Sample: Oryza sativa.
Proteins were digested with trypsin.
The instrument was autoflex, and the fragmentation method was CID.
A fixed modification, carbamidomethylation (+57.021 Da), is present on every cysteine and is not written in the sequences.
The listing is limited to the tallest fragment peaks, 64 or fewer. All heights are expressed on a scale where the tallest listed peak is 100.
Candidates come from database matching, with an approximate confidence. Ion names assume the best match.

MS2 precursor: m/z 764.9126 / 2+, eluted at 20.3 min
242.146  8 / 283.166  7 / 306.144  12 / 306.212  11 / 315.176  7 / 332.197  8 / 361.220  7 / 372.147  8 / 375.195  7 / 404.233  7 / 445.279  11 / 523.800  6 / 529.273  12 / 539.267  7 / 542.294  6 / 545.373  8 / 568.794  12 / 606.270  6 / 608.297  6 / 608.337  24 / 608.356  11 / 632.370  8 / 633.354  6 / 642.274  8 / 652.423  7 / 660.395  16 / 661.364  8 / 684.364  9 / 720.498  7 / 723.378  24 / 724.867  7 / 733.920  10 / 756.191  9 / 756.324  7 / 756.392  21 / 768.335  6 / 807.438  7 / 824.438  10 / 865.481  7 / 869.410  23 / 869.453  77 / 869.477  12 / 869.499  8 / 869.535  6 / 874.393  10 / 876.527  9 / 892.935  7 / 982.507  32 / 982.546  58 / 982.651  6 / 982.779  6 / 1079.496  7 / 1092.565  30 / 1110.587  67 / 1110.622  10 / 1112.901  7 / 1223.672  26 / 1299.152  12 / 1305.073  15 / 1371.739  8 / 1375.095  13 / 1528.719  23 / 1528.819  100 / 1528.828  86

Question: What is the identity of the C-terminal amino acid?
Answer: Lysine, i.e. K.

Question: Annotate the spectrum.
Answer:
m/z 332.197: y3
m/z 445.279: y4
m/z 608.337: y5
m/z 869.453: y7
m/z 982.546: y8
m/z 1110.587: y9
m/z 1223.672: y10
m/z 306.144: b3
m/z 807.438: b7
m/z 529.273: b5-H2O
m/z 756.392: prec-NH3(2+)
m/z 1528.819: prec

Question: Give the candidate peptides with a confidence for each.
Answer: TGFLQLFNYIQGK
Estimated confidence: 99%

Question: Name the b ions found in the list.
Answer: b3 and b7.

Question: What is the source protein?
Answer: Heme binding protein 2 (Os01g0210500, A0A8J8XXQ4), residues 70 to 82.

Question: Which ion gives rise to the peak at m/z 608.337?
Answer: The m/z 608.337 peak is y5, meaning the last 5 residues (YIQGK), charge 1+.